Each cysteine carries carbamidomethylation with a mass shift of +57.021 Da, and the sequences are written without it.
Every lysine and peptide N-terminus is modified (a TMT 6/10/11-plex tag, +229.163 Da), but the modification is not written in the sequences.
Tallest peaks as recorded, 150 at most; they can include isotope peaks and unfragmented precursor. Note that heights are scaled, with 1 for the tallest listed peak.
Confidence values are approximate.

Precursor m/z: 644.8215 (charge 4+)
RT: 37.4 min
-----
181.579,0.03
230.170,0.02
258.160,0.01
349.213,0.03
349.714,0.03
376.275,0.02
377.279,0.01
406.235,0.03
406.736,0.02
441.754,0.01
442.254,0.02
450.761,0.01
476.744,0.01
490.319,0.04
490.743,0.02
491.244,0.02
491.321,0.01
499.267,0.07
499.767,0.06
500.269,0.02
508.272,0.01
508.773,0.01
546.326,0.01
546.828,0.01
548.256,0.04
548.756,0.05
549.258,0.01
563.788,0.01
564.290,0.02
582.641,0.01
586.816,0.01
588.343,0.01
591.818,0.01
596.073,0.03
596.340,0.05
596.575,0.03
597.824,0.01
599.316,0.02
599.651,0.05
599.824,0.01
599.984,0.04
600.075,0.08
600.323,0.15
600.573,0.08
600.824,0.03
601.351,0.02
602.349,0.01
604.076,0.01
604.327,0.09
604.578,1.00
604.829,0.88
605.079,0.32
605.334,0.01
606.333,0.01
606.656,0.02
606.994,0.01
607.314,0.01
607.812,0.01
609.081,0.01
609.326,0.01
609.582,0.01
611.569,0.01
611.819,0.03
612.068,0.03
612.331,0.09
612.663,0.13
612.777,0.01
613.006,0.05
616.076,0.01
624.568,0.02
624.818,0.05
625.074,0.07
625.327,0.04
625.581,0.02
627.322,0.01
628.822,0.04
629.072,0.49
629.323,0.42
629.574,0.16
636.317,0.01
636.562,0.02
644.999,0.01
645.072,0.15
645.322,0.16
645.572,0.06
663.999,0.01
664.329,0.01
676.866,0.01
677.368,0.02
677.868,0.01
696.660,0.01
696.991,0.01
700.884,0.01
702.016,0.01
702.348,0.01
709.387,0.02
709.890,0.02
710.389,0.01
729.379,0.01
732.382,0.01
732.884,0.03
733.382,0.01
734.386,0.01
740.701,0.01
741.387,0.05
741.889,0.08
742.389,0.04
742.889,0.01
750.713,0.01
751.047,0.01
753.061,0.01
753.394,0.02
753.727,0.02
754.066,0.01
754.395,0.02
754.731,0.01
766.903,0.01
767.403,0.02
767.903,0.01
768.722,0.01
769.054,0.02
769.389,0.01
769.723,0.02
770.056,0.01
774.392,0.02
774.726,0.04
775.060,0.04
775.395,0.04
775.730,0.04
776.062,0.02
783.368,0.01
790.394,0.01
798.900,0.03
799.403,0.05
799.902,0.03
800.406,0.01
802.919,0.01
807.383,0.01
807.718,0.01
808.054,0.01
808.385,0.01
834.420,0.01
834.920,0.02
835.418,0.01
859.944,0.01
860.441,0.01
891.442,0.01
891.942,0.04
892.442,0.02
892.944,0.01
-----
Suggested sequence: ERIS[Phospho]NADENM[Oxidation]KDENK
Confidence in the match: 90%
Share of listed intensity explained: 16%
Backbone bonds with an ion: 9 of 14
From protein: Uncharacterized protein (PF3D7_1467600, A0A144A2Q6)
Order not fixed by the main ion series: E1-R2, I3-S4, N9-M10, K11-E13
Ions assigned:
  230.170 intact tag
  258.160 b2(2+)
  349.213 b4-98(2+)
  349.714 b4-98(2+) isotope
  376.275 y1
  377.279 y1 isotope
  406.235 b5-98(2+)
  406.736 b5-98(2+) isotope
  441.754 b6-98(2+)
  490.319 y2
  490.743 b6(2+)
  491.244 b6(2+) isotope
  491.321 y2 isotope
  499.267 b7-98(2+)
  499.767 b7-98(2+) isotope
  500.269 b7-98(2+) 2nd isotope
  546.326 y5(2+)
  546.828 y5(2+) isotope
  548.256 b7(2+)
  548.756 b7(2+) isotope
  549.258 b7(2+) 2nd isotope
  563.788 b8-98(2+)
  601.351 y3-18
  602.349 y3-18 isotope
  612.777 b8(2+)
  628.822 prec-64(4+)
  676.866 y7(2+)
  677.368 y7(2+) isotope
  677.868 y7(2+) 2nd isotope
  709.387 y8-64(2+)
  709.890 y8-64(2+) isotope
  710.389 y8-64(2+) 2nd isotope
  732.382 y8-18(2+)
  741.387 y8(2+)
  741.889 y8(2+) isotope
  742.389 y8(2+) 2nd isotope
  742.889 y8(2+) 3rd isotope
  766.903 y9-64(2+)
  767.403 y9-64(2+) isotope
  767.903 y9-64(2+) 2nd isotope
  790.394 y9-17(2+)
  798.900 y9(2+)
  799.403 y9(2+) isotope
  799.902 y9(2+) 2nd isotope
  800.406 y9(2+) 3rd isotope
  834.420 y10(2+)
  834.920 y10(2+) isotope
  835.418 y10(2+) 2nd isotope
  891.442 y11(2+)

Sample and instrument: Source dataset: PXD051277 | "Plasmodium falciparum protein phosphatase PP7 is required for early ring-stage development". Sample source (organism): Plasmodium falciparum 3D7. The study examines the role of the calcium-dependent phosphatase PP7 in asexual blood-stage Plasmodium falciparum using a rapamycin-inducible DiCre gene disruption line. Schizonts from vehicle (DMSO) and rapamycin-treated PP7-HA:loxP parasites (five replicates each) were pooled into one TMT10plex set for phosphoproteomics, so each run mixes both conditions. The sample: strain: 3D7 DiCre PP7-HA:loxP; material: schizonts (saponin-lysed parasite pellet); medium: RPMI 1640 with Albumax II in human erythrocytes; extract: SMOAC phosphopeptide enrichment, basic reversed-phase fractionation; tmt channels: vehicle (DMSO) vs rapamycin-induced PP7 disruption, 5 each; fraction: fraction 4. Proteins were digested with trypsin. Precursors were fragmented using CID; instrument: Orbitrap Eclipse.